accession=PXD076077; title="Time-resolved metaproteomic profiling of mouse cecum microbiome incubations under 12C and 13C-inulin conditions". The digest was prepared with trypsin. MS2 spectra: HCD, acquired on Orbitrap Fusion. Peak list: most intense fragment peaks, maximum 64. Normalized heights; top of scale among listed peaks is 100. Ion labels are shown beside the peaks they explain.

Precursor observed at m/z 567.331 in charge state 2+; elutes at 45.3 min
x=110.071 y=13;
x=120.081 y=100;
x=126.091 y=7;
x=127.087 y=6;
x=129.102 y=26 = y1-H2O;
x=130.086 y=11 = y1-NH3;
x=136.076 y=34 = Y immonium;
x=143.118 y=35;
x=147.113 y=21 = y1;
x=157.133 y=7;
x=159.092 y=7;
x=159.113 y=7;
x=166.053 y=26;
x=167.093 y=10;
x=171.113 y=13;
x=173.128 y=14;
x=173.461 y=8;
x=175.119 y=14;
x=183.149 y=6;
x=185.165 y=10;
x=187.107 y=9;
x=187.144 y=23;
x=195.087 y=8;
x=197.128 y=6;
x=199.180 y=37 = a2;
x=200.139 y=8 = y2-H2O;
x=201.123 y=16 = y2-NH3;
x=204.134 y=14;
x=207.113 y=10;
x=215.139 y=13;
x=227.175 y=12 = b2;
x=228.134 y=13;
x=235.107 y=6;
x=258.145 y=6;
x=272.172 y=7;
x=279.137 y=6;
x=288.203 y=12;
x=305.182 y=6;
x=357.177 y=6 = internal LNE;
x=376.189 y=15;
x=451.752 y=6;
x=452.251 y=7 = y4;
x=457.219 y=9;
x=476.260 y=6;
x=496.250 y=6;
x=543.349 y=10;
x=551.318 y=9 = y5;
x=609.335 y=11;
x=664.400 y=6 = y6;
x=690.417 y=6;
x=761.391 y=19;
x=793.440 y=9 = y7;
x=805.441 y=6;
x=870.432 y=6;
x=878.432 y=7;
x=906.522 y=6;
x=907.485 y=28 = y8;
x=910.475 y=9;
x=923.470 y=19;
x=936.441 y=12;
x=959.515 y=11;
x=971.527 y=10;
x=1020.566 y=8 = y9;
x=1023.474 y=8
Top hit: ILNEIVAYAK
Certainty: very high, 99%
Modifications: none
Share of listed intensity explained: 28%
Bonds covered: 7 of 9
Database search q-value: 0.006
Measured neutral mass: 1132.647 Da
Order taken from the database: A7-A9